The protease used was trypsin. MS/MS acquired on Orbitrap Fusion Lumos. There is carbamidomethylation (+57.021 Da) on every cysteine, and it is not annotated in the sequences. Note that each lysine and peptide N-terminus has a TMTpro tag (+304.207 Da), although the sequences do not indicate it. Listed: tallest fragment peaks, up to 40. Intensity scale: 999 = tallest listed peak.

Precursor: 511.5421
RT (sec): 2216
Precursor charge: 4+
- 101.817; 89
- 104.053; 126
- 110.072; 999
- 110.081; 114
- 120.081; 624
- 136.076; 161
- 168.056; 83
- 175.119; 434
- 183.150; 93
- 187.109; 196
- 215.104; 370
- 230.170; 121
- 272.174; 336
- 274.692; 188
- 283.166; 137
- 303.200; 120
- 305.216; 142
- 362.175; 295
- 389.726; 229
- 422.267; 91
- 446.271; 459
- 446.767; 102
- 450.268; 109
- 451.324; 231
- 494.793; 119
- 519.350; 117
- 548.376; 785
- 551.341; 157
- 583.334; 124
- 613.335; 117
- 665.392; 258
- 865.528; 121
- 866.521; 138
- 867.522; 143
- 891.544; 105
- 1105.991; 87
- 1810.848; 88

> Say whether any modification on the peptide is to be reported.
Nope.

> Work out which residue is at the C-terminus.
R, that is, arginine.

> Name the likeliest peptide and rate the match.
1. RTTDLPLLDMHTVAR (0.99)

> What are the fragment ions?
104.053 imm(M) | 110.072 imm(H) | 175.119 y1 | 283.166 y5-H2O 2+ | 305.216 tag ion | 389.726 b4 2+ | 446.271 y4 | 494.793 b6 2+ | 551.341 b7 2+ | 583.334 y5 | 665.392 b9 2+

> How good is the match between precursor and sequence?
Referenced to the computed m/z of 511.5390, the error is +6.1 ppm.

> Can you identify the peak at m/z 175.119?
The peak at m/z 175.119 is y1: the last residue (R), charge 1+.